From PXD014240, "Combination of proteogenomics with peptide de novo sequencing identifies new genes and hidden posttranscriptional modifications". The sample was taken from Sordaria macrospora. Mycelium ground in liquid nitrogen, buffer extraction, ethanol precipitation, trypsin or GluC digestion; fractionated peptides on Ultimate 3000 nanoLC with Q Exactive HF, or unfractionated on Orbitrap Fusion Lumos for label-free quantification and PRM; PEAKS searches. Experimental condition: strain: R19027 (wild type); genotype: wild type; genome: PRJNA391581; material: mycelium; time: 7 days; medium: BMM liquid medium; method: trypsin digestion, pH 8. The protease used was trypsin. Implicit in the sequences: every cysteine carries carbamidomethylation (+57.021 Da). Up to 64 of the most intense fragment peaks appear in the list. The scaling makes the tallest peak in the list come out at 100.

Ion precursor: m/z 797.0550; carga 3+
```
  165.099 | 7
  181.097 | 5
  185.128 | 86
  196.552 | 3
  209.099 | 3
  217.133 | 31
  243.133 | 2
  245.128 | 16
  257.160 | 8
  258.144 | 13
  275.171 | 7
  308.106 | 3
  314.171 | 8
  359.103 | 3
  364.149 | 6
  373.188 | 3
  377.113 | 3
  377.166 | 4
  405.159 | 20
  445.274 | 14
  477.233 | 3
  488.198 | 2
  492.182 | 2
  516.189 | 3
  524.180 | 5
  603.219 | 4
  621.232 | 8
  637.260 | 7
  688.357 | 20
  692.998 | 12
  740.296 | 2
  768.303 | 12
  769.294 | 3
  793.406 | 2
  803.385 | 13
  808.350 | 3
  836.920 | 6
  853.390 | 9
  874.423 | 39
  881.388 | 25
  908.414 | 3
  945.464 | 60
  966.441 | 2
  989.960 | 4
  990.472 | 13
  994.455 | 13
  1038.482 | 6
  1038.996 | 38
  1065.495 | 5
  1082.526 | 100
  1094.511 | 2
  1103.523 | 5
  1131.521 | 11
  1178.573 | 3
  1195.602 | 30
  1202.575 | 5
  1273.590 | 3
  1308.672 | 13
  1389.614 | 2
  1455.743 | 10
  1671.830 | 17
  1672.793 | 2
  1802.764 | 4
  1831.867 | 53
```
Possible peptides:
1. ALEPFCSEFLIHAADNEGLQK - 0.99
Molecular formula: C106H161N27O34S
Calculated mass: 2388.1420 Da
Precursor mass error: +0.5 ppm
Matched intensity: 75%
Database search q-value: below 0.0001
Organism: Sordaria macrospora
Fragment assignments: 275.17 [y2]; 445.27 [y4]; 688.36 [y6]; 803.39 [y7]; 874.42 [y8]; 945.46 [y9]; 1082.53 [y10]; 1195.60 [y11]; 1308.67 [y12]; 1455.74 [y13]; 1671.83 [y15]; 1831.87 [y16]; 989.96 [y17++]; 1038.48 [y18++]; 185.13 [b2]; 314.17 [b3]; 908.41 [b16++]; 257.16 [y2-H2O]; 258.14 [y2-NH3]; 1065.50 [y10-NH3]; 1178.57 [y11-NH3]; 1094.51 [y19-NH3++]; 217.13 [int PF-CO]; 243.13 [int LE]; 245.13 [int PF]; 308.11 [int FC]; 359.10 [int CSE-H2O]; 364.15 [int SEF]; 377.11 [int CSE]; 405.16 [int PFC]; 477.23 [int SEFL]; 524.18 [int FCSE]; 621.23 [int PFCSE]; 768.30 [int PFCSEF]